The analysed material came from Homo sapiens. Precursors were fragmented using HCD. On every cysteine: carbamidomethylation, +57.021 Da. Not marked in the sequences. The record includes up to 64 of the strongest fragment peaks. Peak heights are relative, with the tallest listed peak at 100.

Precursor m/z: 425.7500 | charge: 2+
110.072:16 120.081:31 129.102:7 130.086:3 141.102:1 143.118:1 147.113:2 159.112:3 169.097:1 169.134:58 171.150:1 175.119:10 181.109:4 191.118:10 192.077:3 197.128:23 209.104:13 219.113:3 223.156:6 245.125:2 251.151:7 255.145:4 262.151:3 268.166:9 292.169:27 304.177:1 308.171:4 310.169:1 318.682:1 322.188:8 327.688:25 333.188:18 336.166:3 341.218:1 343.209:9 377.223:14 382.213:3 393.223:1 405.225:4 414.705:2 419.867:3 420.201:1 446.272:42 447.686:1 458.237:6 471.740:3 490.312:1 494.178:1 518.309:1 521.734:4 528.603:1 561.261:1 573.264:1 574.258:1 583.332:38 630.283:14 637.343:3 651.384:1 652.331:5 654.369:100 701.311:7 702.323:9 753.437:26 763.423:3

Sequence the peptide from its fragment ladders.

The precursor at m/z 425.7500, charge 2+, has a neutral mass of 849.485 Da.

y ladder, starting at 19.018 for water plus a proton, read from the C-terminus:
y1 175.119: +156.101 = R
y2 262.151: +87.032 = S
y3 333.188: +71.037 = A
y4 446.272: +113.084 = L/I
y5 583.332: +137.060 = H
y6 654.369: +71.037 = A
y7 753.437: +99.068 = V
From the final y ion to the full peptide (MH+): 97.06 = P

Reading from the N-terminal end, the b series starts at a proton (1.007):
b2 197.128: +196.121 = tentatively P + V, order unknown
b3 268.166: +71.038 = A
b4 405.225: +137.059 = H
b5 518.309: +113.084 = L/I
Last b ion to MH+ minus water: 314.17 = tentatively K + W, order unknown

The peptide assignment is PVAHLASR, for which the calculated mass is 849.482 Da. These steps cannot tell L from I.

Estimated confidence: very strong
Peaks accounted for: 110.072 is imm. H; 169.134 is a2; 175.119 is y1; 181.109 is int AH-CO; 197.128 is b2; 209.104 is int AH; 223.156 is int HL-CO; 245.125 is y2-NH3; 251.151 is int HL; 262.151 is y2; 268.166 is b3; 292.169 is y5++; 308.171 is int VAH; 318.682 is y6-H2O++; 322.188 is int AHL; 327.688 is y6++; 333.188 is y3; 377.223 is y7++; 393.223 is int AHLA; 405.225 is b4; 446.272 is y4; 490.312 is a5; 518.309 is b5; 583.332 is y5; 637.343 is y6-NH3; 654.369 is y6; 753.437 is y7